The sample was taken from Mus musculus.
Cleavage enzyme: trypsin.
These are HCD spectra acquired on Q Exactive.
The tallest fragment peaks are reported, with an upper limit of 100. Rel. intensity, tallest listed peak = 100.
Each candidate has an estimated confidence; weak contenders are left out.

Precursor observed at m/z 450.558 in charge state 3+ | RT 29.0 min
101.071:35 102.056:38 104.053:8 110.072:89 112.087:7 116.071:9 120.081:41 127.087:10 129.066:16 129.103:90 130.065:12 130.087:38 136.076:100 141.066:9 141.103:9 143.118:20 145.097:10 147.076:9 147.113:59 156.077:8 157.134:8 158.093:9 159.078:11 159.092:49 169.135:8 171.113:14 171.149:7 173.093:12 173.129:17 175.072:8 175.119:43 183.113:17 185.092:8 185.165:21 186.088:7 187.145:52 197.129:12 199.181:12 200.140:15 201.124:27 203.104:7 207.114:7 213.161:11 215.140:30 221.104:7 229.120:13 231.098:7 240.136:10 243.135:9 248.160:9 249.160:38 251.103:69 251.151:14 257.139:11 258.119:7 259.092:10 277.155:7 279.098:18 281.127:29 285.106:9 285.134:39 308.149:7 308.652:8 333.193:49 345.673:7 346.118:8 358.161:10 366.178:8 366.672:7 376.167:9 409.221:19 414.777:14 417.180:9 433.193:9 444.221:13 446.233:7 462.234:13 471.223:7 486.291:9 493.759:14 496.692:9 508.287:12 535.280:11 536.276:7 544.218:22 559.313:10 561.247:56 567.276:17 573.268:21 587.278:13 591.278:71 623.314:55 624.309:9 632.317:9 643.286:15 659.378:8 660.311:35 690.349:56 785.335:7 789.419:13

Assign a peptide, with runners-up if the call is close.
- KSC(cam)GQVVEEWK	almost certain

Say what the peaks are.
- Imm-Q, 101.071
- Imm-E, 102.056
- y1-H2O, 129.103
- y1-NH3, 130.087
- y1, 147.113
- Imm-W, 159.092
- b5²⁺, 281.127
- y2, 333.193
- y5²⁺, 345.673
- int C(cam)GQ, 346.118
- b3-H2O, 358.161
- b3, 376.167
- b4, 433.193
- y3-H2O, 444.221
- y3, 462.234
- b5-NH3, 544.218
- b5, 561.247
- y4-H2O, 573.268
- y4, 591.278
- a6, 632.317
- b6-NH3, 643.286
- b6, 660.311
- y5, 690.349
- y6, 789.419